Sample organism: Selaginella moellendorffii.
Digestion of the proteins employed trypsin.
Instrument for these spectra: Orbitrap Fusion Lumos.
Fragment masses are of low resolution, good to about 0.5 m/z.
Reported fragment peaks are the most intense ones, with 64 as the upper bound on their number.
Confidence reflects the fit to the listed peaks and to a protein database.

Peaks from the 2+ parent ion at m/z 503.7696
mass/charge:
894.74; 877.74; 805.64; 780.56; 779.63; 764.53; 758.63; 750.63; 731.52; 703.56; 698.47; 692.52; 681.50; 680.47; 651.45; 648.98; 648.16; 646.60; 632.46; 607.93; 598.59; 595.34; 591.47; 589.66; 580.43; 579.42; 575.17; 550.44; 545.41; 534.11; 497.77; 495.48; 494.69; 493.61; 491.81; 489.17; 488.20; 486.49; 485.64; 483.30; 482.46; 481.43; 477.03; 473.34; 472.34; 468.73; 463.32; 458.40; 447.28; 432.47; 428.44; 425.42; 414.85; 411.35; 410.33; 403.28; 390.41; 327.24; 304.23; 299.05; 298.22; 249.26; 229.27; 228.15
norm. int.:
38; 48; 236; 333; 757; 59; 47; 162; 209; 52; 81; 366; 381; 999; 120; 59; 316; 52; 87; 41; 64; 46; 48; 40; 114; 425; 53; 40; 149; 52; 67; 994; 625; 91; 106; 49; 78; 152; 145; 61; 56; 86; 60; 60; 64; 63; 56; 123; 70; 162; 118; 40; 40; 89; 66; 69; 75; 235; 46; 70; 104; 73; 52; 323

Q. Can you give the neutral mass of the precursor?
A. Take the m/z, subtract 1.00728, multiply what remains by 2, and you get 1005.525 Da.

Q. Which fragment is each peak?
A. 304.23 y2 +ER, 432.47 y3 +Q, 579.42 y4 +F, 680.47 y5 +T, 779.63 y6 +V, 228.15 b2 +LN, 327.24 b3 +V, 428.44 b4 +T, 703.56 b6 +FQ, 410.33 b4-H2O, 411.35 b4-NH3, 494.69 p-H2O(2+), 580.43 y4 13C, 681.50 y5 13C, 780.56 y6 13C

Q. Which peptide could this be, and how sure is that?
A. LNVTFQER (high)